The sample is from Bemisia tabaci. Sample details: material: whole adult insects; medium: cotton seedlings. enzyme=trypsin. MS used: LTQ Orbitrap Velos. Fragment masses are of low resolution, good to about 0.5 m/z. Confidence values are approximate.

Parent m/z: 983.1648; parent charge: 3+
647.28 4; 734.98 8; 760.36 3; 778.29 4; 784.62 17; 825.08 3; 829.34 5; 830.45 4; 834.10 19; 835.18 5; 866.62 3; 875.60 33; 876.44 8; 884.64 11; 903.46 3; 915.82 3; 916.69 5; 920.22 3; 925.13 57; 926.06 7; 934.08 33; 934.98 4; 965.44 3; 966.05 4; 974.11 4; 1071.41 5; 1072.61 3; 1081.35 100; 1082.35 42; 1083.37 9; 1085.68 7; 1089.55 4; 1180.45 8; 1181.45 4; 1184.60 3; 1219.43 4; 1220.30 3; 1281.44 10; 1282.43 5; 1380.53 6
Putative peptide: ETAEAYLGKPVTHAVVTVPAYFNDAQR, 90%
Mods: none; Monoisotopic mass: 2946.4876 Da; Observed mass: 2946.473 Da; Order not shown by the fragments: E1-L7, G8-A14, P19-R27
Assigned peaks:
m/z 734.98: b14^2+
m/z 778.29: b7
m/z 784.62: b15^2+
m/z 834.10: b16^2+
m/z 875.60: b17-H2O^2+
m/z 884.64: b17^2+
m/z 925.13: b26^3+ or b18-H2O^2+
m/z 934.08: b18^2+
m/z 1081.35: y9
m/z 1082.35: y9 isotope
m/z 1085.68: y20^2+
m/z 1180.45: y10
m/z 1181.45: y10 isotope
m/z 1281.44: y11
m/z 1282.43: y11 isotope
m/z 1380.53: y12